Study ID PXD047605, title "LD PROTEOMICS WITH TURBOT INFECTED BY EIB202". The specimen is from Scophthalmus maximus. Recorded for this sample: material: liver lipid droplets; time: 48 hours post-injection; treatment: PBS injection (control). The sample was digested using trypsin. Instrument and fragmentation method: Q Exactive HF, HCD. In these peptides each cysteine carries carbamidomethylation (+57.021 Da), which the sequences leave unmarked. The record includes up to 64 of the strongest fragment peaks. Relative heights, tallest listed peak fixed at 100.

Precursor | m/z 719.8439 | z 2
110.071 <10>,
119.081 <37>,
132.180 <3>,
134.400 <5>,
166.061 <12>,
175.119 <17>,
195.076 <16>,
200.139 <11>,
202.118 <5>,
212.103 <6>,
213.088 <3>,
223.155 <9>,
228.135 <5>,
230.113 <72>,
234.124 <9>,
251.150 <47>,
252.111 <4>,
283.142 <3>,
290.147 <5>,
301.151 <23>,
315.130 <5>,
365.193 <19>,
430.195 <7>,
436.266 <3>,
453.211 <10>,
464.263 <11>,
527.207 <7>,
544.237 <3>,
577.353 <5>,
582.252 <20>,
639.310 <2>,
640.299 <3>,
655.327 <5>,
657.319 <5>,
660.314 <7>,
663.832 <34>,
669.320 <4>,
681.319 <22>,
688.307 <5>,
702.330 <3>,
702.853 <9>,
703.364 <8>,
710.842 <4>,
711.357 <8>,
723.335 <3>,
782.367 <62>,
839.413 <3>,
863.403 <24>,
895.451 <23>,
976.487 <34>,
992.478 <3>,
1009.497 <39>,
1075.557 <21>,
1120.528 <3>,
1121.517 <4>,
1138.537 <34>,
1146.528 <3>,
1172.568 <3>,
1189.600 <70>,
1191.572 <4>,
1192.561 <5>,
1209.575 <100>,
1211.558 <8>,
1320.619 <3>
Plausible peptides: {"TQAENLTVEYDR": "very high"}
Mods: none
Chemical formula: C60H95N17O24
Calculated mass: 1437.6736 Da
Intensity explained: 54%
Bonds covered: 11 of 11
Observed mass: 1437.673 Da
Peak labels: {"1209.575": "y10", "230.113": "b2", "782.367": "y6", "1009.497": "y8", "1138.537": "y9", "301.151": "b3", "895.451": "y7", "681.319": "y5", "582.252": "y4", "175.119": "y1", "200.139": "int(NL-CO)", "453.211": "y3", "527.207": "b5-NH3", "430.195": "b4", "660.314": "y11-H2O^2", "212.103": "b2-H2O", "657.319": "b6", "315.130": "int(AEN)", "202.118": "a2", "228.135": "int(NL)", "290.147": "y2", "1191.572": "y10-H2O", "669.320": "y11^2", "1121.517": "y9-NH3", "710.842": "parent-H2O^2", "1120.528": "y9-H2O", "640.299": "b6-NH3", "283.142": "b3-H2O", "213.088": "b2-NH3", "544.237": "b5", "639.310": "b6-H2O"}
Probable co-eluting peptide: LHNVICTNELAR, charge 2, m/z 720.38; its peaks: b2 251.150, b3 365.193, b4 464.263, y7 863.403, y8 976.487, y9 1075.557, y10 1189.600